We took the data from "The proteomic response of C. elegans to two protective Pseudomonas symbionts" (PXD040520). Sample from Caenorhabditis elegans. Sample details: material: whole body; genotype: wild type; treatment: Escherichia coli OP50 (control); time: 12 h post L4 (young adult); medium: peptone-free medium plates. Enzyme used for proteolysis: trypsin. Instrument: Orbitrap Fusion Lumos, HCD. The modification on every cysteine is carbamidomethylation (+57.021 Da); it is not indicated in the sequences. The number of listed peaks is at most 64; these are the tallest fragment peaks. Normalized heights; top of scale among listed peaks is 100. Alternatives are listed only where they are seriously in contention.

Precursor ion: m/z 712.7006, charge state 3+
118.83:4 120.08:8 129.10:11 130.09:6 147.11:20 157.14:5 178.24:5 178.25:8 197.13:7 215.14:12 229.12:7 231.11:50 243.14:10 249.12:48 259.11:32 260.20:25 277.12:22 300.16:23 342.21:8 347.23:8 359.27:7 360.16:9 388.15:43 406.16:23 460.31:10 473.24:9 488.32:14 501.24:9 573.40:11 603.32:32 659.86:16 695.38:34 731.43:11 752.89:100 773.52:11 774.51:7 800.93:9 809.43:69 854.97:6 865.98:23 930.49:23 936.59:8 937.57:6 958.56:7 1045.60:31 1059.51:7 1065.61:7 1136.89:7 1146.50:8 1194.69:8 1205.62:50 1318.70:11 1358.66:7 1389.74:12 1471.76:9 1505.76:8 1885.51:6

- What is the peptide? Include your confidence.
  1. EFEIIDALCSNLKDEVLK	99%

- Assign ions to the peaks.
  120.08 -> imm. F | 129.10 -> y(1)-H2O | 130.09 -> y(1)-NH3 | 147.11 -> y(1) | 215.14 -> EI-CO internal | 229.12 -> ID internal | 243.14 -> EI internal | 249.12 -> a(2) | 259.11 -> b(2)-H2O | 260.20 -> y(2) | 277.12 -> b(2) | 300.16 -> IDA internal | 342.21 -> IID internal | 359.27 -> y(3) | 388.15 -> b(3)-H2O | 406.16 -> b(3) | 488.32 -> y(4) | 501.24 -> b(4)-H2O | 603.32 -> y(10)++ | 659.86 -> y(11)++ | 695.38 -> y(12)++ | 731.43 -> y(6) | 752.89 -> y(13)++ | 800.93 -> y(14)-NH3++ | 809.43 -> y(14)++ | 865.98 -> y(15)++ | 930.49 -> y(16)++ | 958.56 -> y(8) | 1045.60 -> y(9) | 1205.62 -> y(10) | 1318.70 -> y(11) | 1389.74 -> y(12)

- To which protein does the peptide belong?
  Small ribosomal subunit protein uS5 (rps-2, P51403), residues 87 to 104.

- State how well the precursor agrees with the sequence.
  The theoretical m/z is 712.7013, which gives an error of -1.0 ppm.

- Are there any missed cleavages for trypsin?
  Count: 1. Location: after K13.

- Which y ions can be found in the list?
  y1, y2, y3, y4, y6, y8, y9, y10, y11, y12, y13, y14, y15 and y16.